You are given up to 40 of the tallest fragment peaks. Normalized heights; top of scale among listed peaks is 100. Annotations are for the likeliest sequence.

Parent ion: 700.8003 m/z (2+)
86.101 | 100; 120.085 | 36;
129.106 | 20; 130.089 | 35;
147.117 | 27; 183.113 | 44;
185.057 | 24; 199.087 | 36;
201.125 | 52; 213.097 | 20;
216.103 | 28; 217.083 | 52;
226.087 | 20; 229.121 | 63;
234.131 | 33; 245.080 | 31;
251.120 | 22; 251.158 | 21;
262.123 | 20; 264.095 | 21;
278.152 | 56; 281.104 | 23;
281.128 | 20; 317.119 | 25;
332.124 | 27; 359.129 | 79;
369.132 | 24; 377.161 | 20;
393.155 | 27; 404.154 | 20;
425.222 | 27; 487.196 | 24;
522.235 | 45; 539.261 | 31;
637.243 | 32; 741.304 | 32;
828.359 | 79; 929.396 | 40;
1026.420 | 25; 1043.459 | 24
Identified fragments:
ion	m/z
y2 +MK	278.152
y3 +F	425.222
y4 +N	539.261
y7 +SSD	828.359
y8 +T	929.396
y9 +N	1043.459
y9²⁺	522.235
b2 +LD	229.121
y9-NH3	1026.420
a2	201.125
Best candidate: LDENTSSDNFMK (prob. 0.99)
Modifications: none
Molecular formula: C57H89N15O24S
Calculated monoisotopic mass: 1399.5926 Da
Precursor mass error: -4.6 ppm
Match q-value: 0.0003
Observed mass: 1399.586 Da
Order not fixed by the main ion series: L1-D2, S6-D8, M11-K12

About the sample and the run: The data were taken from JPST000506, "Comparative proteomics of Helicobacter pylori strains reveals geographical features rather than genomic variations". Sample details: organism: Helicobacter pylori. The protease used was trypsin.